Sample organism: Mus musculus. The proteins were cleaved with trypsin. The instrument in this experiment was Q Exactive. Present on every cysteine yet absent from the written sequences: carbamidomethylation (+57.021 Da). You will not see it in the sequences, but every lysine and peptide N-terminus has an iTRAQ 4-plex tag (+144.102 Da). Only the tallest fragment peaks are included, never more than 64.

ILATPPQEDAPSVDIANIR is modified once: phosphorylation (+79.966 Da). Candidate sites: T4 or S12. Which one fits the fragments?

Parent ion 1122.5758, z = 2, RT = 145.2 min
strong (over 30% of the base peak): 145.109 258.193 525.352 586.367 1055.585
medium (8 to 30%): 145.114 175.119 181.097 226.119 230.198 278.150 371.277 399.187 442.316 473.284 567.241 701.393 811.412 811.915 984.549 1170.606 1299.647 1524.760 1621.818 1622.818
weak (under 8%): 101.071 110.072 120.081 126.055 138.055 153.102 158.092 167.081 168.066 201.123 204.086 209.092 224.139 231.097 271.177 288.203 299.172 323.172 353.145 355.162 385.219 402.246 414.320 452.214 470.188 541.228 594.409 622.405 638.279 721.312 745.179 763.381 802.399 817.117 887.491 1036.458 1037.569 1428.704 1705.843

A modification at T4 accounts for y9 at 984.549, y10 at 1055.585 and y14 at 1524.760, whereas one at S12 does not. ILAT[Phospho]PPQEDAPSVDIANIR, with T4 as the site.

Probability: 99%
Peak identities:
101.071  Imm-Q
145.109  whole tag
158.092  y1-NH3
175.119  y1
226.119  internal-PQ
230.198  a1
258.193  b1
271.177  y2-NH3
288.203  y2
299.172  internal-IAN
323.172  internal-PPQ
355.162  internal-PQE
371.277  b2
385.219  y3-NH3
399.187  internal-PSVD
402.246  y3
414.320  a3
442.316  b3
452.214  internal-PPQE
470.188  internal-PQED
473.284  y4
525.352  b4-H3PO4
541.228  internal-PQEDA
567.241  internal-PPQED
586.367  y5
622.405  b5-H3PO4
638.279  internal-PPQEDA
701.393  y6
811.412  y15++
811.915  y15++ 13C
887.491  y8
984.549  y9
1037.569  y10-H2O
1055.585  y10
1170.606  y11
1299.647  y12
1524.760  y14
1621.818  y15
1622.818  y15 13C